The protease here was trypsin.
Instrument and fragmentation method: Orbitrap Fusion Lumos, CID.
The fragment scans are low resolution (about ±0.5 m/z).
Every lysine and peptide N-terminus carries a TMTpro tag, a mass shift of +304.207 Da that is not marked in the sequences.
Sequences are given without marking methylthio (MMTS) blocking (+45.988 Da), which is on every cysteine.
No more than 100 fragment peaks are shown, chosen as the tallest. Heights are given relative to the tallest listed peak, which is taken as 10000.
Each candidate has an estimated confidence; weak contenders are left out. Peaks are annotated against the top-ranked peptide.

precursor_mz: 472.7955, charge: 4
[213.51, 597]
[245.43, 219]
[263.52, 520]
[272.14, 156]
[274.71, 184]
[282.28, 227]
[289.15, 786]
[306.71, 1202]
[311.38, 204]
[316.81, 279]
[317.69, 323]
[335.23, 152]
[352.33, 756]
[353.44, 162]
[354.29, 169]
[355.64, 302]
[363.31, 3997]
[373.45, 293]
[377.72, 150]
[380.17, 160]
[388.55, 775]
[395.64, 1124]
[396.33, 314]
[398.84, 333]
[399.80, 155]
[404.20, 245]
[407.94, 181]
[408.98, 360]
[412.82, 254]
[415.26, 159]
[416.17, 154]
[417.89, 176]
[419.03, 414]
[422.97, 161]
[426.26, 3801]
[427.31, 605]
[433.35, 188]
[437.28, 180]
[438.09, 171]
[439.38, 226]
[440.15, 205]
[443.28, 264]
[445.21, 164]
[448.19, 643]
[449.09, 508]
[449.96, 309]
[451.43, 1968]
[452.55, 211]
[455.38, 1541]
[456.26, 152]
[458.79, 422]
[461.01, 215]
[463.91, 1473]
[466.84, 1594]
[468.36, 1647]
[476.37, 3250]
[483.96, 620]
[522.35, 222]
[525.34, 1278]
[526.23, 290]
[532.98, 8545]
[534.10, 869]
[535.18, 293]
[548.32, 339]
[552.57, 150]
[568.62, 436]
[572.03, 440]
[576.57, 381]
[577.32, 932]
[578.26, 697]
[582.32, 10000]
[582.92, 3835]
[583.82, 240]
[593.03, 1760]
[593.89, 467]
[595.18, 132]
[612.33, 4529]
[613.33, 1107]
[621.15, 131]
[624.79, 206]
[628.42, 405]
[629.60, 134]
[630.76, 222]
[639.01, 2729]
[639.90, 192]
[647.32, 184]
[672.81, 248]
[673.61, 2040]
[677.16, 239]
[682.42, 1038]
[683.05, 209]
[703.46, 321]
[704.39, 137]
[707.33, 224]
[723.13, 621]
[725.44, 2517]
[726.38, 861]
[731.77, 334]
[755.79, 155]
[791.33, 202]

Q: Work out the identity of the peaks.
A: 289.15 = y2 +NR, 426.26 = y3 +H, 525.34 = y4 +V, 612.33 = y5 +S, 306.71 = y5^2, 725.44 = y6 +L, 363.31 = y6^2, 476.37 = b3^2 +VKD, 532.98 = b4^2 +L, 582.32 = b5^2 +V, 639.01 = b6^2 +L, 682.42 = b7^2 +S, 673.61 = b7-H2O^2, 468.36 = prec-H2O^4, 427.31 = y3 iso1, 526.23 = y4 iso1, 613.33 = y5 iso1, 726.38 = y6 iso1

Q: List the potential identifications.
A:
#1 VKDLVLSVHNR 99%